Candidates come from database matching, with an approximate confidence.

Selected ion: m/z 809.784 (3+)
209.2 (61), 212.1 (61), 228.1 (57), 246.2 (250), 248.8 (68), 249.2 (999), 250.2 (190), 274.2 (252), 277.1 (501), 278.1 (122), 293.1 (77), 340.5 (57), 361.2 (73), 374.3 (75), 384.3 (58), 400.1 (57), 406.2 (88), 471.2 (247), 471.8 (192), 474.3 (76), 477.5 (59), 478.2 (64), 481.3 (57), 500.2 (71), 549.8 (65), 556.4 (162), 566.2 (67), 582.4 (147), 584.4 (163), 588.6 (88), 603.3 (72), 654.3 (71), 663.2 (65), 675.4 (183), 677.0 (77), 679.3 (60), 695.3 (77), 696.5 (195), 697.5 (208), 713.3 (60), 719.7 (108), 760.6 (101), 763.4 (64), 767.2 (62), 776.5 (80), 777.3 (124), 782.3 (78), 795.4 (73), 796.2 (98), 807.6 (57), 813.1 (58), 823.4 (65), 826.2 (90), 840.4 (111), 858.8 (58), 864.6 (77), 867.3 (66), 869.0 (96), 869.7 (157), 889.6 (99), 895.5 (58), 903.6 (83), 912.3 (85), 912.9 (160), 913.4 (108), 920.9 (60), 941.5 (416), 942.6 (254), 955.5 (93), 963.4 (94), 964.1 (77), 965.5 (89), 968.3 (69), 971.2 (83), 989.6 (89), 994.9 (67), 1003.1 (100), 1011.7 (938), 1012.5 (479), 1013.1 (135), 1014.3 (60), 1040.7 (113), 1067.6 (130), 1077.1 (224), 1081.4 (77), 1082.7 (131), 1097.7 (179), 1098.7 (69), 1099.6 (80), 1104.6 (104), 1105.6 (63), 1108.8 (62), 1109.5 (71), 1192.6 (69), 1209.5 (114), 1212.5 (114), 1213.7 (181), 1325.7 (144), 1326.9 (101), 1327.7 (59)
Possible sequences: {"LYEPTSGQILLDGVPLKELDVK": 0.99}
Explained intensity: 39%
Bond coverage: 15 of 21
Neutral mass: 2426.330 Da
Specificity: one end was not made by the enzyme
Ions assigned: {"y2 +VK": 246.2, "y3 +D": 361.2, "y4 +L": 474.3, "y5 +E": 603.3, "y8 +PLK": 941.5, "y9 +V": 1040.7, "y10 +G": 1097.7, "y11 +D": 1212.5, "y12 +L": 1325.7, "y14^2+ +IL": 776.5, "y16^2+ +GQ": 869.0, "y18^2+ +TS": 963.4, "y19^2+ +P": 1011.7, "b2 +LY": 277.1, "b3 +E": 406.2, "b9": 989.6, "b20-18^2+": 1082.7, "a2": 249.2, "b17^2+ or y17^2+": 912.9, "y8 13C": 942.6, "y10 13C": 1098.7, "y12 13C": 1326.9}

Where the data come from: Organism: Arabidopsis thaliana. Sample conditions: genotype: DCS5 overexpression (YFP tag); treatment: immunoprecipitation bait DCS5 (YFP tag). The protease used was trypsin. Note that the data were acquired on Orbitrap Fusion with HCD fragmentation. The fragment scans are low resolution (about ±0.5 m/z).